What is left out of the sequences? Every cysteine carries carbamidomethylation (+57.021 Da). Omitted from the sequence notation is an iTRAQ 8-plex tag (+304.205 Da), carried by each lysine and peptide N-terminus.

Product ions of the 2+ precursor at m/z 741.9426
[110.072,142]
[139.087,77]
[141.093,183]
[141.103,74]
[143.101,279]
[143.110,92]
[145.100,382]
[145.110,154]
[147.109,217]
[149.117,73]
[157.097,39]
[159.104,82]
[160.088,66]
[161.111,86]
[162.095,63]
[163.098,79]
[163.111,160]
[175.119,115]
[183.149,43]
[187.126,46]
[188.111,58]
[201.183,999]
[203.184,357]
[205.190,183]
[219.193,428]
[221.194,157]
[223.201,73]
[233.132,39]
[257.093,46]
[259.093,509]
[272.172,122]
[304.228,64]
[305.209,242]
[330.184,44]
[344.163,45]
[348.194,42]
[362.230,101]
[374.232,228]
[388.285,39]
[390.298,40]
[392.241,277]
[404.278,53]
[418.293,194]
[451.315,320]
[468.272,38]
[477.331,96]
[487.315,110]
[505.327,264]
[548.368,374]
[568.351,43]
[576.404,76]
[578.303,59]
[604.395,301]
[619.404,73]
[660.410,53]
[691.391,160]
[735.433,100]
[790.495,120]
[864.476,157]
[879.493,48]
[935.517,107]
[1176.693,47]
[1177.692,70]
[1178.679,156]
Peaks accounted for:
ion	m/z
y1	451.315
y2	548.368
y3	619.404
y5	879.493
b1	392.241
b2	505.327
b3	604.395
b4	735.433
b5	864.476
b6	935.517
b2-H2O	487.315
a2	477.331
a3	576.404
tag ion	305.209
Call: SLVMEAPK - high
Modifications: only the fixed ones
Elemental formula: C52[13C]14H115N15[15N]2O18S
Theoretical neutral mass: 1481.8737 Da
Precursor error: -2.1 ppm
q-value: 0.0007
From protein: Delta-sarcoglycan (SGCD, Q92629)
Position in protein: 198-205
Neutral mass: 1481.871 Da
Residues whose order the peaks leave open: none

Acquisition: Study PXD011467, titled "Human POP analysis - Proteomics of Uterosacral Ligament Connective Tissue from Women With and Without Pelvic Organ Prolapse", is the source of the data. Sample from Homo sapiens. Recorded for this sample: material: uterosacral ligament connective tissue. The digestion used trypsin. Which instrument? Q Exactive.